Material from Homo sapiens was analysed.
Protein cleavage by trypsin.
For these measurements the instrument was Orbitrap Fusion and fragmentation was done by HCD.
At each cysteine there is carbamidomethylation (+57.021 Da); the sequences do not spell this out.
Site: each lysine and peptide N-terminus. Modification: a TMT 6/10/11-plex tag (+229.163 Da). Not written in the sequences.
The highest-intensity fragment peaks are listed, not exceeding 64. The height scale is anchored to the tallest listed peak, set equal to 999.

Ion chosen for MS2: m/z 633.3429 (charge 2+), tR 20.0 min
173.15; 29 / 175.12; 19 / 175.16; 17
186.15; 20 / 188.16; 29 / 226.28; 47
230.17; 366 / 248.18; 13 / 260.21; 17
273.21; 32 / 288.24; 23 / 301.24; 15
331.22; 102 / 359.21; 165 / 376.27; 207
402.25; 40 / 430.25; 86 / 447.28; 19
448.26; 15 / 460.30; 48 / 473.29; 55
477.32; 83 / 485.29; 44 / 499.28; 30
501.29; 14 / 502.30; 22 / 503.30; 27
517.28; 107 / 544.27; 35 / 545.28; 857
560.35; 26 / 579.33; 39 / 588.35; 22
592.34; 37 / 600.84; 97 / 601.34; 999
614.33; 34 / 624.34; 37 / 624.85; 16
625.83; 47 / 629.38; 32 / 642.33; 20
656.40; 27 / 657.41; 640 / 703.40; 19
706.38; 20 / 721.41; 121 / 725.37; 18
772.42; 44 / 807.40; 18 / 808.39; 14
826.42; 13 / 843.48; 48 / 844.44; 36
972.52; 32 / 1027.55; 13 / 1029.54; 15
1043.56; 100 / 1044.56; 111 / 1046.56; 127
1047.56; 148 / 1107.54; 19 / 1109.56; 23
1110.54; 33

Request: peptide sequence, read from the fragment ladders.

Given a precursor m/z of 633.3429 and a charge of 2+, the neutral mass equals 1264.671 Da.

Reading from the C-terminal end, the y series starts at water plus a proton (19.018):
y1 376.27: +357.25 = K(+229.16)
y2 477.32: +101.05 = T
y4 721.41: +244.09 = possibly M(+15.99) + P (order not shown)
The whole peptide (MH+) lies 544.27 above the last y ion, matching possibly E + W, after taking off the terminal +229.16 (order not shown)

b ions read from the N-terminal end; the starting point is a proton (1.007):
b1 359.21: +358.20 = E with the terminal +229.16
b2 430.25: +71.04 = A
b3 545.28: +115.03 = D
b4 642.33: +97.05 = P
From the last b ion to the whole peptide (MH+, less water): 605.34 = an unassigned stretch

Joining the ladders at b 642.33 and y 477.32: 147.04 = M(+15.99)

Matched to EADPM(+15.99)TK, 1264.674 Da calc.

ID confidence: 0.99
Ion assignments:
601.34,precursor-64(2+)
545.28,b3
657.41,y4-64
230.17,cleaved tag
376.27,y1
359.21,b1
721.41,y4
517.28,a3
331.22,a1
430.25,b2
477.32,y2
460.30,y2-17
843.48,y6-64
402.25,a2
624.34,precursor-18(2+)
614.33,a4
642.33,b4
703.40,y4-18
725.37,b5-64
826.42,b6-64